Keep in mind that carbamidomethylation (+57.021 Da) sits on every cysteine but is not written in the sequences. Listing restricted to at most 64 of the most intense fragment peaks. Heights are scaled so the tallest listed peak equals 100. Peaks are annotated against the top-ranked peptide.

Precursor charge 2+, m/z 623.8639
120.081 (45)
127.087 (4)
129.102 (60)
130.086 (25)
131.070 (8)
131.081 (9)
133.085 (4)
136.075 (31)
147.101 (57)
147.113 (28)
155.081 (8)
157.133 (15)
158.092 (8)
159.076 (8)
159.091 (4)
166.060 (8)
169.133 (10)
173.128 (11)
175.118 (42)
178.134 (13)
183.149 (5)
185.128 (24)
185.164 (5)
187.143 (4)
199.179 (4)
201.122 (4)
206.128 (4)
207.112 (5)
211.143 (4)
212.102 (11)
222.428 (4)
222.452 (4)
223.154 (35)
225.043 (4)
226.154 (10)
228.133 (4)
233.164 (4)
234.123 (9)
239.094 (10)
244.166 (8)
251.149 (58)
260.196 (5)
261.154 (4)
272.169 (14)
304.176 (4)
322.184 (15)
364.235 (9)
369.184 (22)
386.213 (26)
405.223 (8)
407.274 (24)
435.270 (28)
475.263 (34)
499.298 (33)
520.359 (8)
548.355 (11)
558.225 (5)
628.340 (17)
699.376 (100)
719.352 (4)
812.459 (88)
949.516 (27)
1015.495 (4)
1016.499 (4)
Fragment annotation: 175.12 = y1 | 386.21 = y3 | 499.30 = y4 | 628.34 = y5 | 699.38 = y6 | 812.46 = y7 | 949.52 = y8 | 475.26 = y8^2 | 185.13 = b2 | 435.27 = b4 | 548.36 = b5 | 158.09 = y1-17 | 369.18 = y3-17 | 157.13 = a2 | 407.27 = a4 | 520.36 = a5 | 183.15 = internal IP-28 | 211.14 = internal IP | 212.10 = internal PN | 223.15 = internal LH-28 | 251.15 = internal LH | 322.18 = internal ALH | 364.24 = internal LHL
Ranking:
* LALHLAEIPNR (secure)
Modified residues: none; Mass error: -4.9 ppm; Bond coverage: 8 of 10; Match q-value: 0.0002; Neutral mass: 1245.713 Da; Residues whose order the peaks leave open: L1-A2, P9-N10

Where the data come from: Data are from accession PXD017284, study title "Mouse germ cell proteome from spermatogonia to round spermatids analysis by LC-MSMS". Origin (species): Mus musculus. Sample conditions: material: male germ cells; fraction: fraction 4. Proteins were digested with trypsin. How were the spectra acquired? On Q Exactive HF, using HCD.